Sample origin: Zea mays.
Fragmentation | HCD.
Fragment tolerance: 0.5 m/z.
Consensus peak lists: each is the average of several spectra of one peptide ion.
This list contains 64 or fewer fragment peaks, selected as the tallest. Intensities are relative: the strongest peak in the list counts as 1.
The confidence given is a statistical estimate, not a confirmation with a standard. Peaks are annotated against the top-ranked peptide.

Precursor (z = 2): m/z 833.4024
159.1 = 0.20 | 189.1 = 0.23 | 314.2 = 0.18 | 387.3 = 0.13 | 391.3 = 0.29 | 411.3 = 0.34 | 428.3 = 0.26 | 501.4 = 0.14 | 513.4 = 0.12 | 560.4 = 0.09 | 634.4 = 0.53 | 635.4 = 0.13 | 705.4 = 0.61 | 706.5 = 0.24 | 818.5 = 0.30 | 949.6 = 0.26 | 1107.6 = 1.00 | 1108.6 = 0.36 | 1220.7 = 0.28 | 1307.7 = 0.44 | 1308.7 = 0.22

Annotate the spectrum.
immonium W (159.1), b(2) (189.1), y(3) (391.3), b(5)-H2O (428.3), y(4)-NH3 (560.4), y(5) (634.4), y(5) iso1 (635.4), y(6) (705.4), y(6) iso1 (706.5), y(7) (818.5), y(8) (949.6), y(10) (1107.6), y(10) iso1 (1108.6), y(11) (1220.7), y(12) (1307.7), y(12) iso1 (1308.7)

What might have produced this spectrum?
GMGLSIGTMIAGWDEK 99%

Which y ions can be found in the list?
y3, y5, y6, y7, y8, y10, y11 and y12.

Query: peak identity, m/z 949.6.
m/z 949.6 represents y(8), namely the last 8 residues (MIAGWDEK), charge 1+.

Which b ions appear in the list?
b2.

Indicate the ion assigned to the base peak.
The ion y(10) gives the peak at m/z 1107.6; it corresponds to the last 10 residues (GTMIAGWDEK), charge 1+.